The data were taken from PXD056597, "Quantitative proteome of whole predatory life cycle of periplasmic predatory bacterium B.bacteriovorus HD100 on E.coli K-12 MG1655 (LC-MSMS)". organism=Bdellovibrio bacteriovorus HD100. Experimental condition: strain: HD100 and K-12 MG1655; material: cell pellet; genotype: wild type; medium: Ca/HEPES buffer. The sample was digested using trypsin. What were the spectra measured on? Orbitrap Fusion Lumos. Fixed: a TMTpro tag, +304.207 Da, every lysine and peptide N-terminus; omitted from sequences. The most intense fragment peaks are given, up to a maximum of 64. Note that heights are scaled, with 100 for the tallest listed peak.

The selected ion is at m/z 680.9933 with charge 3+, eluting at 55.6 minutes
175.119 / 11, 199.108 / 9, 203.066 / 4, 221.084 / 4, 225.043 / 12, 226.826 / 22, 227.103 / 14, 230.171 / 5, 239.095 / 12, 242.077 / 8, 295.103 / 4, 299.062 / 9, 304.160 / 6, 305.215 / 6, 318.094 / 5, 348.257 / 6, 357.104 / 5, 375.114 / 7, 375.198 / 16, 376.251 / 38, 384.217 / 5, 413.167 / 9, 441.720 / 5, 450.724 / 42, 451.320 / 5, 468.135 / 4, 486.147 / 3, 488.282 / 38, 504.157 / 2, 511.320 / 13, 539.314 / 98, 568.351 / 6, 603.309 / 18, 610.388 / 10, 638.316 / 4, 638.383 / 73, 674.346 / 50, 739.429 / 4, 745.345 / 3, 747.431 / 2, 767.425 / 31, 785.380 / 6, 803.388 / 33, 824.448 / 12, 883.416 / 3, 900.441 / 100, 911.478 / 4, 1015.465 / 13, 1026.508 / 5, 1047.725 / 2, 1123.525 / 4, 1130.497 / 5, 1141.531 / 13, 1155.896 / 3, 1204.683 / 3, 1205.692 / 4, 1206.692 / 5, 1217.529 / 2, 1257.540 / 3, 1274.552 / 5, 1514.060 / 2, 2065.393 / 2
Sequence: AYVEGSDDPEADLAER [99%]
PTMs: only the fixed ones | Chemical formula: C80[13C]7H134N20[15N]2O34 | Theoretical neutral mass: 2039.9608 Da | Precursor error: -1.4 ppm | Share of listed intensity explained: 84% | Bond coverage: 15 of 15 | Protein: DNA topoisomerase 1 (topA, Q6MP96) | Precursor neutral mass: 2039.958 Da | Residues the ladder does not order: none
Labelled peaks: {"y1": 175.119, "PE-CO internal": 199.108, "SD internal": 203.066, "PE internal": 227.103, "y2": 304.160, "whole tag": 305.215, "SDD internal": 318.094, "a1": 348.257, "GSDD internal": 375.114, "y3": 375.198, "b1": 376.251, "DPEA internal": 413.167, "y8-H2O^2": 441.720, "y8^2": 450.724, "y4": 488.282, "a2": 511.320, "b2": 539.314, "y5": 603.309, "a3": 610.388, "b3": 638.383, "y6": 674.346, "a4": 739.429, "b4": 767.425, "y7-H2O": 785.380, "y7": 803.388, "b5": 824.448, "y8-NH3": 883.416, "y8": 900.441, "b6": 911.478, "y9": 1015.465, "b7": 1026.508, "b8-H2O": 1123.525, "y10": 1130.497, "b8": 1141.531, "y11": 1217.529, "y12": 1274.552}